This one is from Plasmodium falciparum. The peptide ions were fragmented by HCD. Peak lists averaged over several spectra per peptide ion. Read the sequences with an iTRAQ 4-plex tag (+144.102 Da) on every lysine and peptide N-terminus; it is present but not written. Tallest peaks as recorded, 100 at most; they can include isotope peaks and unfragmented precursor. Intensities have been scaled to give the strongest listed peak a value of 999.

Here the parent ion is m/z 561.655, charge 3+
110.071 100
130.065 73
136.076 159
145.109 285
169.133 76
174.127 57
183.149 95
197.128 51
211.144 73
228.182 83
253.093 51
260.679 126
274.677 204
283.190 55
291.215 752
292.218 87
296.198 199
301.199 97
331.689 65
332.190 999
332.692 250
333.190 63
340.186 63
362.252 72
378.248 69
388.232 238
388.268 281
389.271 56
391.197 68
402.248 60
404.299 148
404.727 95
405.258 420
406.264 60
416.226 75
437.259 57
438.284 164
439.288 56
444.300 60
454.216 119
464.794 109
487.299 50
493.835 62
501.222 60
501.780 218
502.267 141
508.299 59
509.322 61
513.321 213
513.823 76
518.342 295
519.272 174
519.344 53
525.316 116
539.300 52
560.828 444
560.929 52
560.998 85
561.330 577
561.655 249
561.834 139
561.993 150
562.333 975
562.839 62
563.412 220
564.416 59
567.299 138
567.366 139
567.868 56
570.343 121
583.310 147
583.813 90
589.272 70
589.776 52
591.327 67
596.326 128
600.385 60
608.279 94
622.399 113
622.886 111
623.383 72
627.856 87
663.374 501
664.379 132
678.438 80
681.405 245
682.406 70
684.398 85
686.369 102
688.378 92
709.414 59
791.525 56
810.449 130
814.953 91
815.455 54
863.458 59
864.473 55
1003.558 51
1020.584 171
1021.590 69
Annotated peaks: 291.215: y1 +K, 405.258: y2 +N, 518.342: y3 +L, 681.405: y4 +Y, 810.449: y5 +E, 1020.584: y7 +PL, 274.677: b2^2+ +MK, 663.374: b3 +D, 332.190: b3^2+, 437.259: b5^2+ +PL, 501.780: b6^2+ +E, 583.310: b7^2+ +Y, 388.232: y2-17, 1003.558: y7-17, 561.655: precursor^3+, 183.149: int PL-28, 211.144: int PL, 340.186: int PLE, 391.197: int YLN, 136.076: imm. Y, 145.109: cleaved tag, 292.218: y1 M+1, 332.692: b3^2+ M+1, 333.190: b3^2+ M+2, 406.264: y2 M+1, 519.344: y3 M+1, 561.993: precursor^3+ M+1, 583.813: b7^2+ M+1, 664.379: b3 M+1, 682.406: y4 M+1, 1021.590: y7 M+1
Proposed sequence: MKDPLEYLNK (high)
Calculated mass: 1681.9438 Da | Matched intensity: 44%